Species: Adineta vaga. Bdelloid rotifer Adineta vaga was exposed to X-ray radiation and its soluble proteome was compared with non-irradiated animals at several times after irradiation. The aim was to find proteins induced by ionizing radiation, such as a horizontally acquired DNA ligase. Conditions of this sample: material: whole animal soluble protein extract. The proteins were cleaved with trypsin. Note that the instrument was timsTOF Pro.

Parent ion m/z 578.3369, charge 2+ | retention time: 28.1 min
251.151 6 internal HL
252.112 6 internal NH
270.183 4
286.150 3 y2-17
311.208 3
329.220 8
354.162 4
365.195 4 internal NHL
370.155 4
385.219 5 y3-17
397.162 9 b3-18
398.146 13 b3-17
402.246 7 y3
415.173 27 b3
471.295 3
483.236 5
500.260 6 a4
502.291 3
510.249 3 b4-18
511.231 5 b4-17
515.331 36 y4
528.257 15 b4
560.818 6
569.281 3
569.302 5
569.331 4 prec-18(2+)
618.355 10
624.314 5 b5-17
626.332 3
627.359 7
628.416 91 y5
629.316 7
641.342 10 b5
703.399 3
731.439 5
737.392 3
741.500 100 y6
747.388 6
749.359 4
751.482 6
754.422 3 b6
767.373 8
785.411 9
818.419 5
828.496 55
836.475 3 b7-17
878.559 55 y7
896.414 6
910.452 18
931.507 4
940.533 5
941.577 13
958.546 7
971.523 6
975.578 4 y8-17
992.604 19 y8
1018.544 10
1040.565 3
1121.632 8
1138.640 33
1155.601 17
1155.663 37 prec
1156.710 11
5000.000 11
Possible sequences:
* YNHLILVQR	very strong, 99%
Molecular formula: C53H86N16O13 | Calculated monoisotopic mass: 1154.6560 Da | Precursor mass error: +2.8 ppm | Backbone bonds with an ion: 6 of 8 | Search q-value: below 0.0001 | Neutral mass: 1154.659 Da